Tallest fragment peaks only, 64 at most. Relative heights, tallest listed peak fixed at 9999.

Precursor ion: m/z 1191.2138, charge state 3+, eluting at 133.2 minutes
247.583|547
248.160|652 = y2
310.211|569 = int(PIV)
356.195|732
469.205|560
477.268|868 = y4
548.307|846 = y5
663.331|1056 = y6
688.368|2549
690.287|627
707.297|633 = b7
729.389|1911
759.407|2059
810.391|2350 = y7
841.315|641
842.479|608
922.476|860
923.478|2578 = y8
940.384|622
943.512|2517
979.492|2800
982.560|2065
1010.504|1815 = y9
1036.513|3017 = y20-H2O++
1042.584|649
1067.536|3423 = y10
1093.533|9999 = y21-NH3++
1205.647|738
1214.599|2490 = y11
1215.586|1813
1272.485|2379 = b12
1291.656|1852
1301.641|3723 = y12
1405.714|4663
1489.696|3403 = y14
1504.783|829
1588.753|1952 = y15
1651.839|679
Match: AAANESYGYTEDPIVSSDIVGMSFGSLFDATQTK
Estimated confidence: probable
Modifications: none | Error: -4.3 ppm | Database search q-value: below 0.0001 | Source protein: Glyceraldehyde-3-phosphate dehydrogenase (gapC, Q8DVV3) | Location: 266-299 | Stretches of unproven order: A1-Y7, G8-D12, P13-I19, G21-M22, T31-Q32, T33-K34
Another precursor seems to contribute: LVINQPFAVTSTEGSYDVFVNVVGGGYAGQSGAIR (3+), giving y7 at 688.368; y8 at 759.407; y9 at 922.476; y10 at 979.492; y15 at 1405.714; y16 at 1504.783

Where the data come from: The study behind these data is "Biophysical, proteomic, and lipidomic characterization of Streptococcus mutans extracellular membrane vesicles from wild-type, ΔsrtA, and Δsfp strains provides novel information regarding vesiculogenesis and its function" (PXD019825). The sample is from Streptococcus mutans serotype C. Experimental condition: material: cytoplasmic membrane; medium: Terleckyj defined medium; genotype: sfp deletion. For digestion, trypsin was used. Instrument of acquisition: Q Exactive HF.